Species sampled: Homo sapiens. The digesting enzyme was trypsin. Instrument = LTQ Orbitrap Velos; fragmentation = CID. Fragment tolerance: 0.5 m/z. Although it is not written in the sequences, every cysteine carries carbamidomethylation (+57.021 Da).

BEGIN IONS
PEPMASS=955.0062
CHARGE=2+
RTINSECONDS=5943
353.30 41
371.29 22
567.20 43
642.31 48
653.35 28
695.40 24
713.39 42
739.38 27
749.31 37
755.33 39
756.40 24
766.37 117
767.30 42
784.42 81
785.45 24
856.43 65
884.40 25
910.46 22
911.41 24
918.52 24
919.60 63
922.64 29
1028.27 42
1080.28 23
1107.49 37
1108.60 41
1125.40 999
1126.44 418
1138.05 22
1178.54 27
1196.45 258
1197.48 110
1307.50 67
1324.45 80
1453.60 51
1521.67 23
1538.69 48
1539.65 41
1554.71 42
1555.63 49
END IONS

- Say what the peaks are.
  y3	371.29
y6	642.31
y7	755.33
y8	856.43
y10	1028.27
y11	1125.40
y12	1196.45
y13	1324.45
y14	1453.60
y15	1554.71
y18++	919.60
b7	713.39
b8	784.42
b16	1538.69
y11-H2O	1107.49
y11-NH3	1108.60
y12-H2O	1178.54
y13-NH3	1307.50
b6-H2O	567.20
b7-H2O	695.40
b8-H2O	766.37
b16-NH3	1521.67
b8 isotope	785.45
y11 isotope	1126.44
y12 isotope	1197.48
b16 isotope	1539.65
y15 isotope	1555.63

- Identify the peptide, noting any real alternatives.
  {"AGLLTEQAPGDTLTAVESK(+8)": "99%"}